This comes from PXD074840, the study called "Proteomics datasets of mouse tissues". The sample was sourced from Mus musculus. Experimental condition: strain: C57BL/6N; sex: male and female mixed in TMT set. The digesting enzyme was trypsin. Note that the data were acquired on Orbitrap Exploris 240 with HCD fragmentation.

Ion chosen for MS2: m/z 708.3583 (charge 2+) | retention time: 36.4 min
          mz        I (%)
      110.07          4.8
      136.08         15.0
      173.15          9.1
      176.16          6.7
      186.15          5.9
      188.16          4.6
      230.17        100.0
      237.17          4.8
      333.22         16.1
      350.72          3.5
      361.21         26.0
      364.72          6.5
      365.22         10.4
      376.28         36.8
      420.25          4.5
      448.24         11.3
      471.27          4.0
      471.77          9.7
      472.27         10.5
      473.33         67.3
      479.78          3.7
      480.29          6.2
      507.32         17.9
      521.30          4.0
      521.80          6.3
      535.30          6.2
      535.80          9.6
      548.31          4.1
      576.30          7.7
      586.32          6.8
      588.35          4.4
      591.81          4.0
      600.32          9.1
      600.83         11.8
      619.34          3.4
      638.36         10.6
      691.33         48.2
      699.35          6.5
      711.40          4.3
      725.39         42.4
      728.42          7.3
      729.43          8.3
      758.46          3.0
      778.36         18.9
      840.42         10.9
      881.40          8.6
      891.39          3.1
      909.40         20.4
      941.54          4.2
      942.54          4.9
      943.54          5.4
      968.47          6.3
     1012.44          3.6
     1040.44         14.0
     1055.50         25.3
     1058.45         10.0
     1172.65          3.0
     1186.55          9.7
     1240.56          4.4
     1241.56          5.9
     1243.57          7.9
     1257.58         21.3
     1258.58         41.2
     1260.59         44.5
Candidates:
#1 [+229.1629]-MSQDSMMK[+229.1629] | confident
Modified residues: a TMT 6/10/11-plex tag on the N-terminus and a TMT 6/10/11-plex tag on K8
Molecular formula: C52[13C]8H104N12[15N]2O18S3
Calculated mass: 1414.7024 Da
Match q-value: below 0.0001
Source protein: Disabled homolog 2 (Dab2, P98078)
Measured neutral mass: 1414.702 Da
Peak labels:
376.28: y1
507.32: y2
638.36: y3
725.39: y4
840.42: y5
968.47: y6
1055.50: y7
361.21: b1
448.24: b2
576.30: b3
691.33: b4
778.36: b5
909.40: b6
1040.44: b7
891.39: b6-H2O
333.22: a1
420.25: a2
548.31: a3
881.40: a6
1012.44: a7
699.35: prec-H2O++
230.17: intact tag
Probable second peptide in the scan: [+229.1629]-RAAAEVNQEYGLDPK[+229.1629]/3 at m/z 707.06, with y2 473.33, y3 588.35, b5 728.42, y5 758.46, b7 941.54